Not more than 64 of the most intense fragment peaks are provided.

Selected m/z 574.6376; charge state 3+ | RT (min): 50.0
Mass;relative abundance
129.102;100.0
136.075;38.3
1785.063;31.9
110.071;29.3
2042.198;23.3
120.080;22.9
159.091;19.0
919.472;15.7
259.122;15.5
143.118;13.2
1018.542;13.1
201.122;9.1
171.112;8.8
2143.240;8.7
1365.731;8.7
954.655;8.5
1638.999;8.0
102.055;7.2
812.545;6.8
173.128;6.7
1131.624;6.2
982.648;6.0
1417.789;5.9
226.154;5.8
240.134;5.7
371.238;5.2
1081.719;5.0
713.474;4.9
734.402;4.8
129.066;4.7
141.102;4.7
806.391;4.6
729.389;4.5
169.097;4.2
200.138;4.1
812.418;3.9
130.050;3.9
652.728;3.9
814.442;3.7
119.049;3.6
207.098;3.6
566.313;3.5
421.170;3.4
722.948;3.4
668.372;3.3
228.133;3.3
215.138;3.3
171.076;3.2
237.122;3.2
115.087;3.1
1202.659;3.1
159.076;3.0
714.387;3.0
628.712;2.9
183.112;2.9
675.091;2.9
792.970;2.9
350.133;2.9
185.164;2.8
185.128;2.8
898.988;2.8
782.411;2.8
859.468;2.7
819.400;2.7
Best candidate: VAGEYALVINGHSLAHA - 99%
Error: +0.8 ppm | Explained intensity: 29% | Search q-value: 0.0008 | Taxon: Bos taurus | Precursor neutral mass: 1720.891 Da
What each peak is:
* 806.39 = y8
* 919.47 = y9
* 1018.54 = y10
* 1131.62 = y11
* 566.31 = y11^2+
* 1202.66 = y12
* 1365.73 = y13
* 171.11 = b2
* 228.13 = b3
* 143.12 = a2
* 200.14 = a3
* 350.13 = internal GEY
* 421.17 = internal AGEY
* 102.06 = imm. E
* 110.07 = imm. H
* 136.08 = imm. Y

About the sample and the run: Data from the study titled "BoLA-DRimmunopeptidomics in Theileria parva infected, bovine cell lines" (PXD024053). This one is from Bos taurus. No enzymatic digestion preceded the measurement of these peptides.